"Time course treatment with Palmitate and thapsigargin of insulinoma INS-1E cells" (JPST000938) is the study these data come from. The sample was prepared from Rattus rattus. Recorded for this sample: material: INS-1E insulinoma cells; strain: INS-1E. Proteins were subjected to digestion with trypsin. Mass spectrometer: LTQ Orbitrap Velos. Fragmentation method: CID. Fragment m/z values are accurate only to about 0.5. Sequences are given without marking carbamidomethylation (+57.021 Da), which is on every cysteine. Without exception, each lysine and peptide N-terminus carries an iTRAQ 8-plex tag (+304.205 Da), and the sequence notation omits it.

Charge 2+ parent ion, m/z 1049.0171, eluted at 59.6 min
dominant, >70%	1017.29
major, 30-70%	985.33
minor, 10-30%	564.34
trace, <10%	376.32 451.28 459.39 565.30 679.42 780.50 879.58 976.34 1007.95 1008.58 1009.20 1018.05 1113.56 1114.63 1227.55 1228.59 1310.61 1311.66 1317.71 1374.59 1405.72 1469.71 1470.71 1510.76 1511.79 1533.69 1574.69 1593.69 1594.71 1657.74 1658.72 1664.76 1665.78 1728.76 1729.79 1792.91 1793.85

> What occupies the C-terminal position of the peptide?
Residue: arginine (R).

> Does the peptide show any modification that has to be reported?
Yes, it carries oxidation on M2 and oxidation on M5.

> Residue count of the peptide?
Number of residues: 15.

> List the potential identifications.
AM[Oxidation]SIM[Oxidation]NSFVTDIFER
Estimated confidence: 99%

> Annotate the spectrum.
mz,ion
376.32,b1
451.28,y3
564.34,y4
565.30,y4 isotope
679.42,y5
780.50,y6
879.58,y7
1008.58,y8-18
1113.56,y9
1114.63,y9 isotope
1227.55,y10
1228.59,y10 isotope
1317.71,b9
1374.59,y11
1469.71,y12-18
1533.69,b11
1574.69,y13
1793.85,b13

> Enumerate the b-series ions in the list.
b1, b9, b11 and b13.

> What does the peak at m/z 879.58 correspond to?
What appears at m/z 879.58 is y7, namely the last 7 residues (VTDIFER), charge 1+.

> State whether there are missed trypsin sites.
No.